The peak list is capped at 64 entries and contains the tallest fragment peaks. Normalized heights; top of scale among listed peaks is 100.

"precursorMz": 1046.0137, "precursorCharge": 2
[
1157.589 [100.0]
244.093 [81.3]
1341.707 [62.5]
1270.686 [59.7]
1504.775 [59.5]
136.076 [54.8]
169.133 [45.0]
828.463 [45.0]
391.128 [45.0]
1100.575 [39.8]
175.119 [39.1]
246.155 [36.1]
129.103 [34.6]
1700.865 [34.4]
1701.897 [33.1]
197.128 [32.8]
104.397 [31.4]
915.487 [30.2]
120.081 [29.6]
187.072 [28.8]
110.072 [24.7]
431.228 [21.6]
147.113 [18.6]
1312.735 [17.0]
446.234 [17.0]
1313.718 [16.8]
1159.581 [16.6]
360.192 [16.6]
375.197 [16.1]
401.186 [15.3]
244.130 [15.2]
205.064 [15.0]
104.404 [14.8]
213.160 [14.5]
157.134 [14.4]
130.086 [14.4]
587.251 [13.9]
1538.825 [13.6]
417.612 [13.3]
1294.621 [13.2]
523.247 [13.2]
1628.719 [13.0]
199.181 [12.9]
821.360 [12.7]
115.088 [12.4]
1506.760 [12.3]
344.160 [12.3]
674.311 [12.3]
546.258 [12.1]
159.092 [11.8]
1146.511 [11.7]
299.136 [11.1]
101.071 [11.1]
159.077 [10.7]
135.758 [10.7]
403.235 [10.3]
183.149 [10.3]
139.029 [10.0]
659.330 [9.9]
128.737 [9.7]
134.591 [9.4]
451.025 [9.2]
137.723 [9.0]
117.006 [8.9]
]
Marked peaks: 175.12 y1, 246.16 y2, 375.20 y3, 446.23 y4, 828.46 y8, 915.49 y9, 1100.58 y11, 1157.59 y12, 1270.69 y13, 1341.71 y14, 1504.78 y15, 1700.87 y17, 187.07 b2, 244.09 b3, 391.13 b4, 587.25 b6, 821.36 b8, 523.25 b6-CH4SO, 159.08 a2, 169.13 int PV-CO, 197.13 int PV, 205.06 int GM[Oxidation], 360.19 int PVY, 401.19 int GM[Oxidation]PV, 431.23 int PVYA, 101.07 imm Q, 136.08 imm Y
Likeliest peptide: DAGM[Oxidation]PVYALGGQSPATLAEAR
Confidence: 99%
Molecular formula: C89H143N25O31S | Monoisotopic mass: 2090.0103 Da | Matched intensity: 63% | Backbone bonds with an ion: 14 of 20 | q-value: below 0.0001 | Protein match: 8-oxo-dGTP diphosphatase (L490_4251, A0ABR4RJP6) | Location: 286-306 | Measured neutral mass: 2090.013 Da

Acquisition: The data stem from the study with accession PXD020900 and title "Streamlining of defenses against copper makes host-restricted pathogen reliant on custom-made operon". The sample is from Bordetella bronchiseptica. Sample conditions: material: cells; medium: Stainer-Scholte medium. Proteins were cut into peptides with trypsin. MS/MS acquired on Q Exactive.